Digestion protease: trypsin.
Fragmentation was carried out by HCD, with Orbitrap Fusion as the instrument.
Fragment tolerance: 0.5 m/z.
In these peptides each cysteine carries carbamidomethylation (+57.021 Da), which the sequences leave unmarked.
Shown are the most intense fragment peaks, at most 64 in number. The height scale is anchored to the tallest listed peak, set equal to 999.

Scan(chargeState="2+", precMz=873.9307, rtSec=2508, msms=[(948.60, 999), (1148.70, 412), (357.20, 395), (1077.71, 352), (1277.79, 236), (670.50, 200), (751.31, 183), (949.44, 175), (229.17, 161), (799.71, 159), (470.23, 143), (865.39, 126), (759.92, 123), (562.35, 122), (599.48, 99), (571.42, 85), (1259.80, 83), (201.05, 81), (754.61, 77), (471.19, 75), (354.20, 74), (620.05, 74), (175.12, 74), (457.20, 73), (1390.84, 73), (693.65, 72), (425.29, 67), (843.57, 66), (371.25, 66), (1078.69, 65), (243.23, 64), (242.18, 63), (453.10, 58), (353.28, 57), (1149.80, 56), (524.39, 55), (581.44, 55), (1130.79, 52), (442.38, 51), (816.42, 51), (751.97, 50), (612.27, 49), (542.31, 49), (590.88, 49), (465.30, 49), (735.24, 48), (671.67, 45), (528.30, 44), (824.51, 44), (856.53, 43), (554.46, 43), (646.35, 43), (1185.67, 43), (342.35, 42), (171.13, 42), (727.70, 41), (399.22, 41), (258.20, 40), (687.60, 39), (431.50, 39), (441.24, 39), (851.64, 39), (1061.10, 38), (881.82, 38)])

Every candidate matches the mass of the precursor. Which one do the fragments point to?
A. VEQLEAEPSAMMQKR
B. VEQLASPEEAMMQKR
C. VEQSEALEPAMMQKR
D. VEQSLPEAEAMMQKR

Chosen: A (VEQLEAEPSAMMQKR). Matched ions (b and y): 19 for A, 12 for B, 10 for C and 10 for D.

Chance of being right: 0.99
Fragment assignments:
- 175.12: y1
- 201.05: a2
- 229.17: b2
- 357.20: b3
- 431.50: y3
- 442.38: a4
- 470.23: b4
- 562.35: y4
- 571.42: a5
- 581.44: b5-H2O
- 599.48: b5
- 670.50: b6
- 671.67: b6 iso1
- 693.65: y5
- 751.31: y13-H2O++
- 759.92: y13++
- 799.71: b7
- 824.51: y14++
- 851.64: y7
- 865.39: p-H2O++
- 948.60: y8
- 949.44: y8 iso1
- 1077.71: y9
- 1078.69: y9 iso1
- 1130.79: y10-H2O
- 1148.70: y10
- 1149.80: y10 iso1
- 1185.67: b11
- 1259.80: y11-H2O
- 1277.79: y11
- 1390.84: y12